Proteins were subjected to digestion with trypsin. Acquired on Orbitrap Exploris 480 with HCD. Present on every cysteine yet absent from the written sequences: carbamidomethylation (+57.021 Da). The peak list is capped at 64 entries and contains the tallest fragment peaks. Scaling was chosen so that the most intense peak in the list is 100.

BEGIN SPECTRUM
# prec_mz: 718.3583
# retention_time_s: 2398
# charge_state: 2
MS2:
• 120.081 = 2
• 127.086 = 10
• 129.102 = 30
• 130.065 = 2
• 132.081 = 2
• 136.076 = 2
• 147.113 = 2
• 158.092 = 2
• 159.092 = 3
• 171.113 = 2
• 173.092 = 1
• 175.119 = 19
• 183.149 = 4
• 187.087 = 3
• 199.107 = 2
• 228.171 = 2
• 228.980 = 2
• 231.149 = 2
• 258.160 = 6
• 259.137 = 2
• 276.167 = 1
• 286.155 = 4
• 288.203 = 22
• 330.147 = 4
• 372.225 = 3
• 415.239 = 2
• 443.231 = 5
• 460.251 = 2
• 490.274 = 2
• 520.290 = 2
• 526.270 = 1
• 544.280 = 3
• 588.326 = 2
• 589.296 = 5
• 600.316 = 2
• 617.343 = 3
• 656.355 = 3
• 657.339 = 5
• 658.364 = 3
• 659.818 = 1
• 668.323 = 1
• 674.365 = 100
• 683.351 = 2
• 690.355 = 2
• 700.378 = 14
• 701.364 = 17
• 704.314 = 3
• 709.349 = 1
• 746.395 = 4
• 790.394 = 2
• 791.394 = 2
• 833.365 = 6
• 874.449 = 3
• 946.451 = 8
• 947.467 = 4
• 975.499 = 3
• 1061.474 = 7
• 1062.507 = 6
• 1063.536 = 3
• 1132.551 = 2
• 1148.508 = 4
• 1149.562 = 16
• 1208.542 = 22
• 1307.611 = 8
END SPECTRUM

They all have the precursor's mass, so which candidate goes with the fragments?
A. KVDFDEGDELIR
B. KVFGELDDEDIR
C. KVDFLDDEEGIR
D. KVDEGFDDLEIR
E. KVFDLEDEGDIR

Best fit: E
Matching b and y ions: 8 for A, 7 for B, 9 for C, 6 for D and 12 for E.

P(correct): 99%
Fragment matches: {"y2+": 288.20, "y10+": 1208.54, "y1+": 175.12, "y8+": 946.45, "y11+": 1307.61, "y9+": 1061.47, "y7+": 833.37, "y5+": 589.30, "b10+": 1148.51, "y6+": 704.31, "imm F": 120.08, "b2+": 228.17, "y1-NH3+": 158.09, "y4+": 460.25, "p-H2O++": 709.35}